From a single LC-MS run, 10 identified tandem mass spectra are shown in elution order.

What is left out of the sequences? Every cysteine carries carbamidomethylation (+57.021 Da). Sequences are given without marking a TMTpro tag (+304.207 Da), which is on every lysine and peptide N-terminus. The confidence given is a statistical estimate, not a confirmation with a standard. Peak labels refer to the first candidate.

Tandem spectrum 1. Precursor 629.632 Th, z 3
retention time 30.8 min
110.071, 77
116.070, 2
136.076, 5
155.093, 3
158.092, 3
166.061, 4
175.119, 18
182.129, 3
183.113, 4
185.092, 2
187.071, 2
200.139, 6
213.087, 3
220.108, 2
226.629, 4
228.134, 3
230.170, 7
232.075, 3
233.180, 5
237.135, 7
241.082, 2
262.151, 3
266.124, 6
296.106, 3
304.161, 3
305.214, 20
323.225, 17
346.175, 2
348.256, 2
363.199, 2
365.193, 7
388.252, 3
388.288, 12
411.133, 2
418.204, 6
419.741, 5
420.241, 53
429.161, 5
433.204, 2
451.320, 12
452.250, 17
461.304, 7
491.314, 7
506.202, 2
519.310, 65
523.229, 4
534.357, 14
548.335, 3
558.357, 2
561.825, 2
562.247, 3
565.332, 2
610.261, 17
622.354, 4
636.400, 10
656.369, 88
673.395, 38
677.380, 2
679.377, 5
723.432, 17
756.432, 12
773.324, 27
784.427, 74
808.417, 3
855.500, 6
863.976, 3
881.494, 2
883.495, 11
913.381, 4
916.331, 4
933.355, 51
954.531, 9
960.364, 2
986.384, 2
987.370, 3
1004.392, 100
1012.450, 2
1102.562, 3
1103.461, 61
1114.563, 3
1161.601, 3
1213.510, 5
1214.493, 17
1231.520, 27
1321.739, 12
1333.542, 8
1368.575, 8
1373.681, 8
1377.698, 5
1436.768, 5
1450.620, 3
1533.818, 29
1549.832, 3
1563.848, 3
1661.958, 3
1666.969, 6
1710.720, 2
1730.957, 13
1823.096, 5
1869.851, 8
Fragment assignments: 110.07 (immonium H) | 136.08 (immonium Y) | 158.09 (y_1-17) | 175.12 (y_1) | 200.14 (QV-28 internal) | 228.13 (QV internal) | 232.08 (AC internal) | 237.14 (VH internal) | 262.15 (y_2) | 266.12 (HQ internal) | 305.21 (tag ion) | 346.18 (y_3-17) | 363.20 (y_3) | 365.19 (VHQ internal) | 411.13 (CYS internal) | 420.24 (b_1) | 491.31 (a_2) | 506.20 (y_4-17) | 519.31 (b_2) | 523.23 (y_4) | 610.26 (y_5) | 656.37 (b_3) | 756.43 (a_4) | 773.32 (y_6) | 784.43 (b_4) | 855.50 (a_5) | 883.50 (b_5) | 916.33 (y_7-17) | 933.36 (y_7) | 954.53 (b_6) | 986.38 (y_8-18) | 987.37 (y_8-17) | 1004.39 (y_8) | 1103.46 (y_9) | 1114.56 (b_7) | 1213.51 (y_10-18) | 1214.49 (y_10-17) | 1231.52 (y_10) | 1368.58 (y_11) | 1450.62 (y_12-17)
Possible peptides: {"DVHQVACYSCTSR": "99%"}
Intensity explained: 69% | Observed mass: 1885.874 Da | Stretches of unproven order: none

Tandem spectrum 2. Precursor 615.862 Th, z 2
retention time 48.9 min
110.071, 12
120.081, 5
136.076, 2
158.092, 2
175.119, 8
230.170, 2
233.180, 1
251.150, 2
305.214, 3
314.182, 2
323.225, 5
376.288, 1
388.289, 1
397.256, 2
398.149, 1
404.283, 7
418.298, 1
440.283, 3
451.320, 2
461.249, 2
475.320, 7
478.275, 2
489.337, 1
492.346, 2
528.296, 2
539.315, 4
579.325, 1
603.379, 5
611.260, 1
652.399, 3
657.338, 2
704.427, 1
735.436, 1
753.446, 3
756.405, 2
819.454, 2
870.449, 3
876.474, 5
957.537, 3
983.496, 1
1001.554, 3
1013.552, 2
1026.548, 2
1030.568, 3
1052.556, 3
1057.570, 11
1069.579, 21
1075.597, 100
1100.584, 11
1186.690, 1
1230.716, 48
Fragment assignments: 120.08 (immonium F) | 136.08 (immonium Y) | 158.09 (y_1-17) | 175.12 (y_1) | 305.21 (tag ion) | 314.18 (y_3-17) | 440.28 (a_1) | 461.25 (y_4-17) | 478.28 (y_4) | 539.32 (b_2) | 579.33 (y_5) | 652.40 (b_3) | 735.44 (b_4-18) | 753.45 (b_4) | 957.54 (b_6) | 1230.72 (parent)
Possible peptides: {"YALTFGVR": "90%"}
Intensity explained: 29% | Observed mass: 1229.709 Da | Stretches of unproven order: Y1-A2, F5-G6

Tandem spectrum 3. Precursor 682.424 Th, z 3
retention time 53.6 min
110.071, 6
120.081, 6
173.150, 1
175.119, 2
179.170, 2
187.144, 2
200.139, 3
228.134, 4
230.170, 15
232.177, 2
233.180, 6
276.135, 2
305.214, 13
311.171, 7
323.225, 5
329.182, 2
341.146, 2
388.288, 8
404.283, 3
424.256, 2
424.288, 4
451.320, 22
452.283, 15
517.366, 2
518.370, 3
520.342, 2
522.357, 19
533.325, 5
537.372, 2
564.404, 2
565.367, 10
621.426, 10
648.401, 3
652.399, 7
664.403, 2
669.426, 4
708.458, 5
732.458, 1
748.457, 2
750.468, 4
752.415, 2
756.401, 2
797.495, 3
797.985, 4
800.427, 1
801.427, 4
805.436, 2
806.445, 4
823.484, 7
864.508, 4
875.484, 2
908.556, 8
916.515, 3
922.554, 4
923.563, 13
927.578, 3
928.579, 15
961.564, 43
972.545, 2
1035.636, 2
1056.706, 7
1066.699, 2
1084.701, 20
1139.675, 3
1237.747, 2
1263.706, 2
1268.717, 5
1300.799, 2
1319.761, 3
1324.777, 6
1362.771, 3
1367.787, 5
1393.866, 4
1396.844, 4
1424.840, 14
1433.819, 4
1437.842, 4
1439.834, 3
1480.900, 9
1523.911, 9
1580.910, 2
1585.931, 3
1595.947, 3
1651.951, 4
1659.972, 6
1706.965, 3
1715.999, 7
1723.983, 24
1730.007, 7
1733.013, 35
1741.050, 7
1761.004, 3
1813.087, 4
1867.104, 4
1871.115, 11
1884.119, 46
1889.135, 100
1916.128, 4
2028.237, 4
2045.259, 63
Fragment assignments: 120.08 (immonium F) | 305.21 (tag ion) | 341.15 (PNE internal) | 424.29 (a_1) | 451.32 (y_1) | 452.28 (b_1) | 522.36 (y_2) | 537.37 (a_2) | 565.37 (b_2) | 621.43 (y_3) | 648.40 (b_6^2) | 652.40 (b_3) | 732.46 (y_4-18) | 750.47 (y_4) | 797.50 (y_9^2) | 864.51 (y_5) | 961.56 (y_6) | 1056.71 (a_4) | 1066.70 (b_4-18) | 1084.70 (b_4) | 1393.87 (y_7) | 1396.84 (a_7) | 1424.84 (b_7) | 1480.90 (y_8) | 1523.91 (b_8) | 2045.26 (parent)
Possible peptides: {"FISKPNEVAK": "99%"}
Intensity explained: 38% | Observed mass: 2044.250 Da | Stretches of unproven order: none

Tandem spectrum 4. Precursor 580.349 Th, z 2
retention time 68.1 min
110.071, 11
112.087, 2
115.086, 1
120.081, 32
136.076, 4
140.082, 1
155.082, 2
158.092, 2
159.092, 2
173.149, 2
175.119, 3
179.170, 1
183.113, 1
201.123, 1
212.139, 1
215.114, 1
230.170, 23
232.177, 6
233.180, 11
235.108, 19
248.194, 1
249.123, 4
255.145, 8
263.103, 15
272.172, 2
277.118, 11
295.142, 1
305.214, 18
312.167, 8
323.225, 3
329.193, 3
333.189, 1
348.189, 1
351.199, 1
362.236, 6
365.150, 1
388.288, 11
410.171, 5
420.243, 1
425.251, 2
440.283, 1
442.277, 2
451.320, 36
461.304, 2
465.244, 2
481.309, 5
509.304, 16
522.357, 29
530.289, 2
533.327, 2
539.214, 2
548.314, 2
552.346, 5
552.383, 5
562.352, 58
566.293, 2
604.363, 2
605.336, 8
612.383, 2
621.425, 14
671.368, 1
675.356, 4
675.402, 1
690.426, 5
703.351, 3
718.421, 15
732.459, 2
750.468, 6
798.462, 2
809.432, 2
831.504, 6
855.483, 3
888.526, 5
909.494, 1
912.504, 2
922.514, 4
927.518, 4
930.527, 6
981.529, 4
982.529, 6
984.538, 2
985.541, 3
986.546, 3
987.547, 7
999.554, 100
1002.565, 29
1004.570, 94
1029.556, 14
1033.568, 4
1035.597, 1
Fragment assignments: 112.09 (immonium R-17) | 158.09 (y_1-17) | 159.09 (immonium W) | 175.12 (y_1) | 255.15 (y_2-17) | 272.17 (y_2) | 305.21 (tag ion) | 312.17 (y_3-17) | 329.19 (y_3) | 362.24 (b_1) | 425.25 (y_4-17) | 442.28 (y_4) | 548.31 (b_2) | 605.34 (b_3) | 612.38 (y_6) | 690.43 (a_4) | 718.42 (b_4) | 798.46 (y_7) | 831.50 (b_5) | 888.53 (b_6)
Possible peptides: {"GWGLLGPR": "90%"}
Intensity explained: 13% | Observed mass: 1158.683 Da | Stretches of unproven order: none

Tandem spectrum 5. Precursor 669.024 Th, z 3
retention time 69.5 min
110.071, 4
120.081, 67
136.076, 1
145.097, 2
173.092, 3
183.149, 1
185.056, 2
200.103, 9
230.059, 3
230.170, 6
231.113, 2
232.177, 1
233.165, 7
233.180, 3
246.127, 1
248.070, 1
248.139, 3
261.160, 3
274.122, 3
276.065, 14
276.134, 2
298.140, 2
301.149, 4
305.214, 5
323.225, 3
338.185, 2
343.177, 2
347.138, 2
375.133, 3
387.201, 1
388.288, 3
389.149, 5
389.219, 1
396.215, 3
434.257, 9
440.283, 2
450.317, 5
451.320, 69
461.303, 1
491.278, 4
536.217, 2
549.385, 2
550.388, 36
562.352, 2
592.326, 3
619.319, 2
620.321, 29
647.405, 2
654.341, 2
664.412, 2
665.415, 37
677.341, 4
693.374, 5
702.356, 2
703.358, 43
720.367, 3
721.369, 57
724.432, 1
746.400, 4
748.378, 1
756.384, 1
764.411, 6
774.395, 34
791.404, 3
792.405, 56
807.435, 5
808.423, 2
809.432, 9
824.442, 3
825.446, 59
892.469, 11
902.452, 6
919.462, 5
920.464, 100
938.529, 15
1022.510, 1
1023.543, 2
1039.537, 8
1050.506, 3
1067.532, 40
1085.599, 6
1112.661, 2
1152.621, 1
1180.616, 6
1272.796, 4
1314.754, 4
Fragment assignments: 120.08 (immonium F) | 145.10 (TA-28 internal) | 173.09 (TA internal) | 200.10 (AQ internal) | 233.17 (FL-28 internal) | 246.13 (LC-28 internal) | 248.07 (CD-28 internal) | 248.14 (QF-28 internal) | 261.16 (FL internal) | 274.12 (LC internal) | 276.07 (CD internal) | 276.13 (QF internal) | 301.15 (TAQ internal) | 305.21 (tag ion) | 375.13 (CDV internal) | 389.15 (LCD internal) | 389.22 (QFL internal) | 434.26 (b_1) | 451.32 (y_1) | 491.28 (b_2) | 536.22 (FLCD internal) | 550.39 (y_2) | 592.33 (a_3) | 620.32 (b_3) | 647.41 (y_3-18) | 665.42 (y_3) | 693.37 (y_9^2) | 703.36 (b_4-18) | 721.37 (b_4) | 764.41 (a_5) | 774.40 (b_5-18) | 792.41 (b_5) | 807.44 (y_4-18) | 808.42 (y_4-17) | 825.45 (y_4) | 892.47 (a_6) | 902.45 (b_6-18) | 920.46 (b_6) | 938.53 (y_5) | 1039.54 (a_7) | 1050.51 (b_7-17) | 1067.53 (b_7) | 1085.60 (y_6) | 1152.62 (a_8) | 1180.62 (b_8)
Possible peptides: {"EGETAQFLCDVK": "99%"}
Intensity explained: 88% | Observed mass: 2004.050 Da | Stretches of unproven order: none

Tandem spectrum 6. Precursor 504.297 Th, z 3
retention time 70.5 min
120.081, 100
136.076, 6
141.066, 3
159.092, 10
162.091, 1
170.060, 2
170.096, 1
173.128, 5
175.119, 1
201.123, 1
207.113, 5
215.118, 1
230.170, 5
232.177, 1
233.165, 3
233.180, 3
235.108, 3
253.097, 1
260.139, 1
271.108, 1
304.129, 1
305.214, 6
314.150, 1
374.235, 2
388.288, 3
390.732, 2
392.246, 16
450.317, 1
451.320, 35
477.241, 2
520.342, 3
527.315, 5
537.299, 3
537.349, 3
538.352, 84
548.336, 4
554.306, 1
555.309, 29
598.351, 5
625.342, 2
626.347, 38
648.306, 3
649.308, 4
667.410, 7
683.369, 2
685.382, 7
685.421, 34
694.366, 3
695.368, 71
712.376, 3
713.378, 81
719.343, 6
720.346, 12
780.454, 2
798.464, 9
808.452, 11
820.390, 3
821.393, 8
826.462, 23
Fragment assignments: 120.08 (immonium F) | 136.08 (immonium Y) | 173.13 (SL-28 internal) | 201.12 (SL internal) | 207.11 (YA-28 internal) | 235.11 (YA internal) | 305.21 (tag ion) | 392.25 (b_1) | 451.32 (y_1) | 520.34 (y_2-18) | 527.32 (a_2) | 537.30 (b_2-18) | 538.35 (y_2) | 555.31 (b_2) | 598.35 (a_3) | 626.35 (b_3) | 667.41 (y_3-18) | 685.38 (a_4) | 685.42 (y_3) | 695.37 (b_4-18) | 713.38 (b_4) | 798.46 (a_5) | 808.45 (b_5-18) | 826.46 (b_5)
Possible peptides: {"SYASLFSK": "99%"}
Intensity explained: 85% | Observed mass: 1509.869 Da | Stretches of unproven order: none

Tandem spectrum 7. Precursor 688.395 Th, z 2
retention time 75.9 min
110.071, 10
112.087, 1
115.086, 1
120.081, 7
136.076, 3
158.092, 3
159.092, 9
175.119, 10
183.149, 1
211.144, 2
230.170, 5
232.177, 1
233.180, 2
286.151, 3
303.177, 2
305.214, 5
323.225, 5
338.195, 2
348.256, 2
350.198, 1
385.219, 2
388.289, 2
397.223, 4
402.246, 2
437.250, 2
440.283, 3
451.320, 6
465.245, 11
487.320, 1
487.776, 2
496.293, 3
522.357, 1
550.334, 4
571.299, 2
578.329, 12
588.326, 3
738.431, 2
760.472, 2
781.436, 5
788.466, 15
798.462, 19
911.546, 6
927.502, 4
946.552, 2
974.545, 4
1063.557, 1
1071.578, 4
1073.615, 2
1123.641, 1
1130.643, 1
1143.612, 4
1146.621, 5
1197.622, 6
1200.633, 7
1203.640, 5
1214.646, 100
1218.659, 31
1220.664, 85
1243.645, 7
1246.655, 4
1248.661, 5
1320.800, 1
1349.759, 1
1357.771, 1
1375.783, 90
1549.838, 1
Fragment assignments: 112.09 (immonium R-17) | 158.09 (y_1-17) | 159.09 (immonium W) | 175.12 (y_1) | 286.15 (y_3-17) | 303.18 (y_3) | 305.21 (tag ion) | 385.22 (y_4-17) | 397.22 (PLW internal) | 402.25 (y_4) | 437.25 (a_1) | 465.25 (b_1) | 496.29 (PLWV internal) | 550.33 (a_2) | 571.30 (y_5-17) | 578.33 (b_2) | 588.33 (y_5) | 760.47 (a_4) | 781.44 (y_7-17) | 788.47 (b_4) | 798.46 (y_7) | 911.55 (y_8) | 946.55 (a_5) | 974.55 (b_5) | 1073.62 (b_6) | 1130.64 (b_7) | 1375.78 (parent)
Possible peptides: {"CIPLWVGAR": "99%"}
Intensity explained: 40% | Observed mass: 1374.775 Da | Stretches of unproven order: P3-L4

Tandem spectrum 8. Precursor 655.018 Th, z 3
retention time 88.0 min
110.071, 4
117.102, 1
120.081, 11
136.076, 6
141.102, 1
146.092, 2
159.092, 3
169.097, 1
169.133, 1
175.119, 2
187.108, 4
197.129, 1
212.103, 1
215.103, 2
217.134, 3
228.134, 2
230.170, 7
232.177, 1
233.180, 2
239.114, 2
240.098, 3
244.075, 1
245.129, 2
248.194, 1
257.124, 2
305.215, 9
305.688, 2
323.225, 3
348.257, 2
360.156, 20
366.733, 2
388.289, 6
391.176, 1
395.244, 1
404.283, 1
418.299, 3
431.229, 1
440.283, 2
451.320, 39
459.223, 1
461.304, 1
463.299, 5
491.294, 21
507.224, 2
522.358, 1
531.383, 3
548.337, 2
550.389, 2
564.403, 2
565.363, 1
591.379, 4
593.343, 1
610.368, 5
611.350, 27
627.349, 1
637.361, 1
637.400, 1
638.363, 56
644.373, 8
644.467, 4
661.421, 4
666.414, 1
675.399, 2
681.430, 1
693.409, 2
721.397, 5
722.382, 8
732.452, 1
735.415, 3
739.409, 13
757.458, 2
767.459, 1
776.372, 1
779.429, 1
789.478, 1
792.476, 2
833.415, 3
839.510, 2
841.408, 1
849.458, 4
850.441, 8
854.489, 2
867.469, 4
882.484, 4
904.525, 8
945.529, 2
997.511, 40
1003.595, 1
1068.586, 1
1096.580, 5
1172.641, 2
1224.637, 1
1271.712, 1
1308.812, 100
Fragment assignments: 120.08 (immonium F) | 159.09 (immonium W) | 187.11 (DV-28 internal) | 215.10 (DV internal) | 217.13 (FP-28 internal) | 228.13 (VQ internal) | 245.13 (FP internal) | 257.12 (QQ internal) | 305.22 (tag ion) | 360.16 (PFD internal) | 451.32 (y_1) | 459.22 (PFDV internal) | 463.30 (a_1) | 491.29 (b_1) | 507.22 (FPFD internal) | 593.34 (y_2-18) | 610.37 (a_2) | 611.35 (y_2) | 638.36 (b_2) | 721.40 (y_3-18) | 722.38 (y_3-17) | 735.42 (b_3) | 739.41 (y_3) | 849.46 (y_4-18) | 850.44 (y_4-17) | 854.49 (a_4) | 867.47 (y_4) | 882.48 (b_4) | 997.51 (b_5) | 1068.59 (a_6) | 1096.58 (b_6) | 1224.64 (b_7)
Possible peptides: {"WFPFDVQQCK": "99%"}
Intensity explained: 57% | Observed mass: 1962.032 Da | Stretches of unproven order: none

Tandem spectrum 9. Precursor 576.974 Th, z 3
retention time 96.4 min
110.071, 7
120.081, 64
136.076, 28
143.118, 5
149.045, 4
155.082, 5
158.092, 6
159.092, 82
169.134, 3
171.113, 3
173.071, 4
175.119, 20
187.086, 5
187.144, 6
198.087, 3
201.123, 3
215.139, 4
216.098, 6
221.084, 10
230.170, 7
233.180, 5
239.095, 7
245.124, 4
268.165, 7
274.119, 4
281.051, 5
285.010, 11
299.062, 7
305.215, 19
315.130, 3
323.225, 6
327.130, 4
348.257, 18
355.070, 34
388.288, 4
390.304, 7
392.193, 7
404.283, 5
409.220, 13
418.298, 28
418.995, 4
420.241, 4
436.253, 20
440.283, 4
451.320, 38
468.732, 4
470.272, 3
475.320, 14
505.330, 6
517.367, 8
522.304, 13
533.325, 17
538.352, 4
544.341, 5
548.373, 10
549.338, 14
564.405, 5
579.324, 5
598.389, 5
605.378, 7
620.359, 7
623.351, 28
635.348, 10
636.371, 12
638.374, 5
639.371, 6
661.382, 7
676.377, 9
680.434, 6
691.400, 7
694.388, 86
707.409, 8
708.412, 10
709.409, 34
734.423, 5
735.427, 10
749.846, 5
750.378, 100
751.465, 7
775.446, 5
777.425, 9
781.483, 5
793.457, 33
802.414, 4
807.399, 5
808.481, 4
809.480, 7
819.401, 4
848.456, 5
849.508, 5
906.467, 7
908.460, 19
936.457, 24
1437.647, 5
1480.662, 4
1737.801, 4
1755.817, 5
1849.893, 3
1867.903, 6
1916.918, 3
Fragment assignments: 120.08 (immonium F) | 143.12 (VA-28 internal) | 158.09 (y_1-17) | 159.09 (immonium W) | 171.11 (VA internal) | 175.12 (y_1) | 187.14 (TI-28 internal) | 215.14 (TI internal) | 245.12 (y_2-17) | 305.22 (tag ion) | 390.30 (a_1) | 392.19 (y_3-17) | 409.22 (y_3) | 418.30 (b_1) | 475.32 (b_2) | 522.30 (y_4) | 623.35 (y_5) | 635.35 (b_3) | 676.38 (y_6-18) | 694.39 (y_6) | 750.38 (b_4) | 775.45 (y_7-18) | 793.46 (y_7) | 908.46 (a_5) | 936.46 (b_5)
Possible peptides: {"LGCDWVATIFSR": "99%"}
Intensity explained: 51% | Observed mass: 1727.900 Da | Stretches of unproven order: F10-S11

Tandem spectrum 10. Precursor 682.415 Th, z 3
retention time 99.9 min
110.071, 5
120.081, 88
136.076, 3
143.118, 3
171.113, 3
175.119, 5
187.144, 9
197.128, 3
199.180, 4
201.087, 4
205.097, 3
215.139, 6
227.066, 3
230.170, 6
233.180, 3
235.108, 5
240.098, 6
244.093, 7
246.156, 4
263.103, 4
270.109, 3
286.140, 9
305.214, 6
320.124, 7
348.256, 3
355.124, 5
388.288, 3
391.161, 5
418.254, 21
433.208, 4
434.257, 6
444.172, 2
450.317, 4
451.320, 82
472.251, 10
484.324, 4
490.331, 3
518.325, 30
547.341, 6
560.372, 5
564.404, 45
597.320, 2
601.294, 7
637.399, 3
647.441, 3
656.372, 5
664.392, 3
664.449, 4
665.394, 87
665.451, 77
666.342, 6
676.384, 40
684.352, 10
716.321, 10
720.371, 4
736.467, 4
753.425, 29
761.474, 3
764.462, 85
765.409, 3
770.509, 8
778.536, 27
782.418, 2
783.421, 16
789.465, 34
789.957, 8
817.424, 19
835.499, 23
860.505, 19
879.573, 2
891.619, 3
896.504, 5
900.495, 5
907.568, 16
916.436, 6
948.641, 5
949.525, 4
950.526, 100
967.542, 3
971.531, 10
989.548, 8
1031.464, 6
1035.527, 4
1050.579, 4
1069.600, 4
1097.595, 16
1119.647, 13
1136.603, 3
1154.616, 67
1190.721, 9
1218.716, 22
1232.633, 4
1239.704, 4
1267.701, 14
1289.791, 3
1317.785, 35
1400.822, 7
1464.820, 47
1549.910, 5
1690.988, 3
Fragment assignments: 120.08 (immonium F) | 143.12 (VA-28 internal) | 171.11 (VA internal) | 187.14 (IT-28 internal) | 197.13 (IT-18 internal) | 205.10 (FG internal) | 215.14 (IT internal) | 235.11 (DF-28 internal) | 263.10 (DF internal) | 286.14 (VAD internal) | 305.21 (tag ion) | 320.12 (DFG internal) | 391.16 (ADFG internal) | 433.21 (FVAD internal) | 451.32 (y_1) | 490.33 (a_2) | 518.33 (b_2) | 564.40 (y_2) | 637.40 (a_3) | 647.44 (y_3-18) | 665.39 (b_3) | 665.45 (y_3) | 736.47 (a_4) | 764.46 (b_4) | 778.54 (y_4) | 835.50 (b_5) | 891.62 (y_5) | 948.64 (y_6) | 950.53 (b_6) | 1069.60 (a_7) | 1097.60 (b_7) | 1136.60 (b_8-18) | 1154.62 (b_8) | 1239.70 (a_9) | 1267.70 (b_9)
Possible peptides: {"NVFVADFGLITIK": "99%"}
Intensity explained: 59% | Observed mass: 2044.223 Da | Stretches of unproven order: N1-V2

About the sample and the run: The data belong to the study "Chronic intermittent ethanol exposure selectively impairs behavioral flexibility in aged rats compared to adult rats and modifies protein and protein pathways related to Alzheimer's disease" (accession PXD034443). The sample was taken from Rattus norvegicus. The proteins had been digested by trypsin. MS used: Q Exactive HF.